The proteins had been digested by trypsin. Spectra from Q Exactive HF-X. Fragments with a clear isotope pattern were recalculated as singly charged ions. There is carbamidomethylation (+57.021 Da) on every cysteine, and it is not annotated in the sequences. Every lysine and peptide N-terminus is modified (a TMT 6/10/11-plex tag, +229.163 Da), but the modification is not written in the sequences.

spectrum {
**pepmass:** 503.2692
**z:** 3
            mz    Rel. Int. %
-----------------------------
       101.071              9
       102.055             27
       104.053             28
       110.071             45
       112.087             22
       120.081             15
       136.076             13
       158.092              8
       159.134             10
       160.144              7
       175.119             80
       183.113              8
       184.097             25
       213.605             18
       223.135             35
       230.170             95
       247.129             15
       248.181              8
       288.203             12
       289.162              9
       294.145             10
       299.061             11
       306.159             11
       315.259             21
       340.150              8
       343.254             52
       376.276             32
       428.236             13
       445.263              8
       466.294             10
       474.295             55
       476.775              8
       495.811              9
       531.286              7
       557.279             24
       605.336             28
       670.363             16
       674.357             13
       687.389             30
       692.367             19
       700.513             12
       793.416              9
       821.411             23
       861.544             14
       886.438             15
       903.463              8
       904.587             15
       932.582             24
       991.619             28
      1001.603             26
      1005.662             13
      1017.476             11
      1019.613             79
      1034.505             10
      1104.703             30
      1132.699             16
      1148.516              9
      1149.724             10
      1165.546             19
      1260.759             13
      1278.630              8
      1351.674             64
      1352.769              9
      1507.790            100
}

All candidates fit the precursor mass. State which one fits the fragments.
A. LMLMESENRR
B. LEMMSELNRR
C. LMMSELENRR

The peptide is LMMSELENRR (C). b and y ions matched to peaks: 7 for A, 7 for B and 12 for C.

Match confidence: 99%
Assignments: 102.055 = E immonium; 104.053 = M immonium; 112.087 = R-NH3 immonium; 158.092 = y(1)-NH3; 175.119 = y(1); 223.135 = y(3)²⁺; 230.170 = cleaved tag; 315.259 = a(1); 343.254 = b(1); 428.236 = y(3)-NH3; 445.263 = y(3); 474.295 = b(2); 557.279 = y(4)-NH3; 605.336 = b(3); 670.363 = y(5)-NH3; 674.357 = b(4)-H2O; 687.389 = y(5); 692.367 = b(4); 793.416 = a(5); 821.411 = b(5); 886.438 = y(7)-NH3; 903.463 = y(7); 1017.476 = y(8)-NH3; 1034.505 = y(8); 1148.516 = y(9)-NH3; 1165.546 = y(9); 1507.790 = parent